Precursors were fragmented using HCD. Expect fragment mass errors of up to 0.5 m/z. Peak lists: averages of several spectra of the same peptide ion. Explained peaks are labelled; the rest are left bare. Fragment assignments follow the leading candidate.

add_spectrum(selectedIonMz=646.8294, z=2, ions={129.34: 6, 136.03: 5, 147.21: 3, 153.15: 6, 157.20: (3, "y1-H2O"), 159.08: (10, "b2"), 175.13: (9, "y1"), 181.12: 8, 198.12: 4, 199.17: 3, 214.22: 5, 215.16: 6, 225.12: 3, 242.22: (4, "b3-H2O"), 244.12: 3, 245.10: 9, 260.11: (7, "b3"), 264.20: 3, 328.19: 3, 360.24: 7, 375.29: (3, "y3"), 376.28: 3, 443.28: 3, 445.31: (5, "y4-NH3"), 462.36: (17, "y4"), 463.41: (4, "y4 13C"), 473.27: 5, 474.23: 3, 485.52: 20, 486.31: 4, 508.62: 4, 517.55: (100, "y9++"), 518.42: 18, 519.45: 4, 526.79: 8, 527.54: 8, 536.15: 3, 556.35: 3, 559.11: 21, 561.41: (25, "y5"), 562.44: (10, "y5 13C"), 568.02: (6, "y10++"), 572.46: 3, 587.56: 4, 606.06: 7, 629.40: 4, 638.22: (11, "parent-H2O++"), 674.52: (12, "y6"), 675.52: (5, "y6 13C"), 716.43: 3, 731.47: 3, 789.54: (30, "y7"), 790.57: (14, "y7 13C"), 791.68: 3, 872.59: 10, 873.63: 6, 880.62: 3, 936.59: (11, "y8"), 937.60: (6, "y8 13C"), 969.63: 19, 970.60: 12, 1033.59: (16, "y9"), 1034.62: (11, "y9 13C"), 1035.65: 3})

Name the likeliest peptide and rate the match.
{"TGTPM(+15.99)DIVSSLR": "confident"}

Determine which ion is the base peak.
m/z 517.55 represents y9++, namely the last 9 residues (PMDIVSSLR), charge 2+.

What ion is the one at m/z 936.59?
m/z 936.59 corresponds to y8, i.e. the last 8 residues (MDIVSSLR), charge 1+.

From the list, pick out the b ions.
b2 and b3.